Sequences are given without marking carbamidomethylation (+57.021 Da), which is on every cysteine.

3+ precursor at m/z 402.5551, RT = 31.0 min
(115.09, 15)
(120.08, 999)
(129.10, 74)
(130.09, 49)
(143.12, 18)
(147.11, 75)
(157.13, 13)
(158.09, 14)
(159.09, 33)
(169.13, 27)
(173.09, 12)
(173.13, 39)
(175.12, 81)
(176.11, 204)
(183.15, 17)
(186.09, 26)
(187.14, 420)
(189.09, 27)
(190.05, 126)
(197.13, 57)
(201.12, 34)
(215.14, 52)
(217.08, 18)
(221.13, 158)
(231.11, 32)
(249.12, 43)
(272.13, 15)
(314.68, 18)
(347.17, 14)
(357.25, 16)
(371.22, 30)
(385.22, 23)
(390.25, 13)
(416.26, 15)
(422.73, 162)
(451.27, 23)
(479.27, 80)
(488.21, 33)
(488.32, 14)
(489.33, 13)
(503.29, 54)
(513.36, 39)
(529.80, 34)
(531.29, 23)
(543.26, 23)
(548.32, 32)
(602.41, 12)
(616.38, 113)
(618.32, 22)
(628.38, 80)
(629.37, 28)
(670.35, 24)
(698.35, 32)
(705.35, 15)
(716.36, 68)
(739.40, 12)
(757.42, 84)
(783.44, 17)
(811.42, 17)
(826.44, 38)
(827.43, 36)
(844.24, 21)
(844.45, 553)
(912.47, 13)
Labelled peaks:
147.11 → y1
357.25 → y3
513.36 → y4
628.38 → y5
757.42 → y6
844.45 → y7
422.73 → y7++
479.27 → y8++
529.80 → y9++
249.12 → b2
129.10 → y1-H2O
130.09 → y1-NH3
739.40 → y6-H2O
826.44 → y7-H2O
827.43 → y7-NH3
231.11 → b2-H2O
221.13 → a2
173.13 → IS-CO internal
187.14 → TI-CO internal
189.09 → SE-CO internal
197.13 → TI-H2O internal
201.12 → IS internal
215.14 → TI internal
217.08 → SE internal
272.13 → DR internal
488.21 → SEDR internal
120.08 → F immonium
Ranked matches:
1) FTISEDRPLK - 0.99
PTMs: none; Chemical formula: C54H88N14O17; Intensity explained: 72%; Bond coverage: 8 of 9; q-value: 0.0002; Protein match: Protocadherin Fat 2 (Fat2, Q5F226); Position in protein: 155-164; Species: Mus musculus; Neutral mass: 1204.643 Da; Order not shown by the fragments: P8-L9

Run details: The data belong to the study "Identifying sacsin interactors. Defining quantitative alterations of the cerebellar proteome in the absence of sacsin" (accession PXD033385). Species in the dataset: Homo sapiens and Mus musculus. Sample conditions: strain: C57BL/6; material: cerebellum; genotype: Sacs knockout; extract: whole tissue lysate (8 M urea); method: Orbitrap Exploris 480. The protein sample was treated with trypsin for digestion. The method of fragmentation was HCD.